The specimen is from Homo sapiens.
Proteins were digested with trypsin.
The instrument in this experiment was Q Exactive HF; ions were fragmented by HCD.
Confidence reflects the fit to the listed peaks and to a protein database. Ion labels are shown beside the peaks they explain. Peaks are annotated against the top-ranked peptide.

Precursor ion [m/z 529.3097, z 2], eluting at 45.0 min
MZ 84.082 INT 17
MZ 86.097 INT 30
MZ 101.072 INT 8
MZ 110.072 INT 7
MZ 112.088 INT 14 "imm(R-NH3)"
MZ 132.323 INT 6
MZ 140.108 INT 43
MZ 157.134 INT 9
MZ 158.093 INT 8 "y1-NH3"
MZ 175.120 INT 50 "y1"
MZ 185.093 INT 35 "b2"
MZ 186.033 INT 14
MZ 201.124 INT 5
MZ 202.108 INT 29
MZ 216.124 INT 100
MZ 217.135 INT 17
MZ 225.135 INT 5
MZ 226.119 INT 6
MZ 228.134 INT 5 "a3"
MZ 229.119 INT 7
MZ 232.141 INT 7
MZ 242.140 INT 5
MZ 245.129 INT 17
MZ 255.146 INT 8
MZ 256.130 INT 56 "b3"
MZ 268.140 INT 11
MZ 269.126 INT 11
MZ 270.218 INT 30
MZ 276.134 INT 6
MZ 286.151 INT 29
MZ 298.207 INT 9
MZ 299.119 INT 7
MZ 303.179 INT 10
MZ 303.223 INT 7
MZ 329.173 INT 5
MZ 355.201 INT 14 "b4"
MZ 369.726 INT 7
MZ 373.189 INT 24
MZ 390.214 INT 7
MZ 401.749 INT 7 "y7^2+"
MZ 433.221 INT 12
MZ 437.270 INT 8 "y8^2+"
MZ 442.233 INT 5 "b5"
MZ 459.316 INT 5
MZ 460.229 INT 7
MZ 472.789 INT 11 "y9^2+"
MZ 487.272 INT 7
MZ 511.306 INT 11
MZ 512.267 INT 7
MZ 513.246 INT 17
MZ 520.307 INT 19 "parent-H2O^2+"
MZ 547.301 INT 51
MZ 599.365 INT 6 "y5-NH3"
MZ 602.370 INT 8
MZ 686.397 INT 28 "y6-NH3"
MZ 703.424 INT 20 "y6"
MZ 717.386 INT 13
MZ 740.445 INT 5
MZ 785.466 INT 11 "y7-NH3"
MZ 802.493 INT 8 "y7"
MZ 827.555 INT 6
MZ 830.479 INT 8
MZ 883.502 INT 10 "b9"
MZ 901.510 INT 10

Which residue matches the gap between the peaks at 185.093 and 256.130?
Peak-to-peak difference 71.037; matches alanine (A), residue mass 71.037.

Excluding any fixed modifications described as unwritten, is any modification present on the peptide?
Yes, specifically acetylation on the N-terminus.

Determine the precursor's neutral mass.
It comes to 1056.605 Da, via (m/z − 1.00728) × 2.

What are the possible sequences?
[+42.0106]-AAAVSSVVRR
Probability correct: 99%

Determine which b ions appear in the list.
b2, b3, b4, b5 and b9.

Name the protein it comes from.
RAB7A-interacting MON1-CCZ1 complex subunit 1 (RIMOC1, A6NDU8), residues 2 to 11.

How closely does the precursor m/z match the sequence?
m/z (calc) = 529.3093; error = +0.8 ppm.